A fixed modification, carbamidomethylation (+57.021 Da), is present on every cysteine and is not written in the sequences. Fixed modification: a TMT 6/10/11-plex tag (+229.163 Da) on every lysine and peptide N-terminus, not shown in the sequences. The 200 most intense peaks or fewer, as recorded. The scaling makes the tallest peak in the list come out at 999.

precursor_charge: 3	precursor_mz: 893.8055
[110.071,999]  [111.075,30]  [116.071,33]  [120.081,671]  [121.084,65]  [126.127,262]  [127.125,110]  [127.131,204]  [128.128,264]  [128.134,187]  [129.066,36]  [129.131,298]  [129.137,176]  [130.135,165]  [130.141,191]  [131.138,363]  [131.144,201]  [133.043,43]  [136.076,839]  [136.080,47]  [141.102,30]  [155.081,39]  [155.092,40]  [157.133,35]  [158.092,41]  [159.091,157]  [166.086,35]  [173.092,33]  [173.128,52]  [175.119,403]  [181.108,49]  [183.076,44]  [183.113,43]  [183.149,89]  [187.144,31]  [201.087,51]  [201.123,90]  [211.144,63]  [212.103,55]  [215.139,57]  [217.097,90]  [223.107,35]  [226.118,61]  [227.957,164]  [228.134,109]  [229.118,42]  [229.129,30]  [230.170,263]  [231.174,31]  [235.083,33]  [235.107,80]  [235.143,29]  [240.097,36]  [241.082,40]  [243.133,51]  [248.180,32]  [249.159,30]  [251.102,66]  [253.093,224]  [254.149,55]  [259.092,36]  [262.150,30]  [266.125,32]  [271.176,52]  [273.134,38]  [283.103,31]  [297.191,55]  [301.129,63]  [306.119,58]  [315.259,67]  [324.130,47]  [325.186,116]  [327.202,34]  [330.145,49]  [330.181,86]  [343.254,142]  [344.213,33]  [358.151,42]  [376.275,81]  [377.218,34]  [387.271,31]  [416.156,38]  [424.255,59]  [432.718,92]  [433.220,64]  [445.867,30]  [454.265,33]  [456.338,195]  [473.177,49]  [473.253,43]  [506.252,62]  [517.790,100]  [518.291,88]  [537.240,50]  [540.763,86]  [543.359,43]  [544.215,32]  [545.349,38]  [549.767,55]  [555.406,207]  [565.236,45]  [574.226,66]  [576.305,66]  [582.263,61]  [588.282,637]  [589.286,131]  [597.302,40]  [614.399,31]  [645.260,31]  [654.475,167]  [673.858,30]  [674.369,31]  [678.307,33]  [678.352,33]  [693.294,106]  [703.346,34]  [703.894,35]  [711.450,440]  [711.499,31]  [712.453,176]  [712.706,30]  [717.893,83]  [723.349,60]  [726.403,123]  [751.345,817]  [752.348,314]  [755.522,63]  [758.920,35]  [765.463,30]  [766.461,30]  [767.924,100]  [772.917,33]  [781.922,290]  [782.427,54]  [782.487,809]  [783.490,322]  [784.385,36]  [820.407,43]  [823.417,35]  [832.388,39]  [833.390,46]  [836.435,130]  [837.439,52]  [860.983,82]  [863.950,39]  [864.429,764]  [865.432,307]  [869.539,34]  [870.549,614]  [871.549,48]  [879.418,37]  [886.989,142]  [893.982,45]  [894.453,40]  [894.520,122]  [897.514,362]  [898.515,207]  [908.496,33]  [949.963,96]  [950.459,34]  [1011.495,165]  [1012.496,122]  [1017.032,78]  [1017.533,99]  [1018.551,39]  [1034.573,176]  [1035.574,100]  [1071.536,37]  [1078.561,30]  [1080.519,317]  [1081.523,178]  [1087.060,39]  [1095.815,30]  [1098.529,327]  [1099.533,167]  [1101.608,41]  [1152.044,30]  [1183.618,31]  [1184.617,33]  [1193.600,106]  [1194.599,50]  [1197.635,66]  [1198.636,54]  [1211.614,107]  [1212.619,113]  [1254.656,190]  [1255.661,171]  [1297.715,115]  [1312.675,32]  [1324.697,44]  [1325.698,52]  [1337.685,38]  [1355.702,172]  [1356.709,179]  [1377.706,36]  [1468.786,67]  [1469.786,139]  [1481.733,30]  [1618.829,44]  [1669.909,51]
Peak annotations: y1 +R = 175.119 | y3 +VL = 387.271 | y5 +GV = 543.359 | y6 +A = 614.399 | y7 +P = 711.450 | y8 +A = 782.487 | y9 +D = 897.514 | y10 +H = 1034.573 | y10++ = 517.790 | y11 +Y = 1197.635 | y12 +G = 1254.656 | y13 +T = 1355.702 | y13++ = 678.352 | y14 +L = 1468.786 | y17++ +FSL = 908.496 | b2 +GG = 344.213 | b3 +E = 473.253 | b4 +D = 588.282 | b5 +Y = 751.345 | b6 +I = 864.429 | b7 +F = 1011.495 | b8 +S = 1098.529 | b9 +L = 1211.614 | b10 +L = 1324.697 | y1-NH3 = 158.092 | y2-NH3 = 271.176 | y8-NH3 = 765.463 | y13-H2O = 1337.685 | b8-H2O = 1080.519 | b9-H2O = 1193.600 | a5 = 723.349 | a6 = 836.435 | a9 = 1183.618 | internal AG = 129.066 | internal SL-CO = 173.128 | internal SL-H2O = 183.113 | internal LT-CO = 187.144 | internal SL = 201.123 | internal LT = 215.139 | internal FS-H2O = 217.097 | internal PAG = 226.118 | internal AGV = 228.134 | internal FS = 235.107 | internal HD = 253.093 | internal YH-CO = 273.134 | internal YH = 301.129 | internal HDA = 324.130 | internal PAGV = 325.186 | internal AGVV = 327.202 | internal GYH = 358.151 | internal YHD = 416.156 | internal PAGVV = 424.255 | internal GYHD = 473.177 | imm. H = 110.071 | imm. F = 120.081 | imm. Y = 136.076 | tag ion = 230.170 | tag reporter = 126.127 | tag reporter = 127.125 | tag reporter = 127.131 | tag reporter = 128.128 | tag reporter = 128.134 | tag reporter = 129.131 | tag reporter = 129.137 | tag reporter = 130.135 | tag reporter = 130.141 | tag reporter = 131.138 | tag reporter = 131.144 | imm. H M+1 = 111.075 | imm. F M+1 = 121.084 | tag ion M+1 = 231.174 | y10++ M+1 = 518.291 | b4 M+1 = 589.286 | y7 M+1 = 712.453 | b5 M+1 = 752.348 | y8 M+1 = 783.490 | a6 M+1 = 837.439 | b6 M+1 = 865.432 | y9 M+1 = 898.515 | b7 M+1 = 1012.496 | y10 M+1 = 1035.574 | b8-H2O M+1 = 1081.523 | b8 M+1 = 1099.533 | a9 M+1 = 1184.617 | b9-H2O M+1 = 1194.599 | y11 M+1 = 1198.636 | b9 M+1 = 1212.619 | y12 M+1 = 1255.661 | b10 M+1 = 1325.698 | y13 M+1 = 1356.709
Sequence: GGEDYIFSLLTGYHDAPAGVVLR [0.99]
Mods: only the fixed ones | Chemical formula: C120[13C]4H188N29[15N]O36 | Monoisotopic mass: 2678.3907 Da | Bond coverage: 19 of 22 | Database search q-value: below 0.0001 | Taxon: Drosophila melanogaster | Residues whose order the peaks leave open: G1-G2, G19-V20, V21-L22

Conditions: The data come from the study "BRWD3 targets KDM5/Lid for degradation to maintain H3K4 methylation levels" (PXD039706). Organism(s): Drosophila melanogaster. The enzyme used for digestion was trypsin. The instrument in this experiment was Orbitrap Fusion; ions were fragmented by HCD.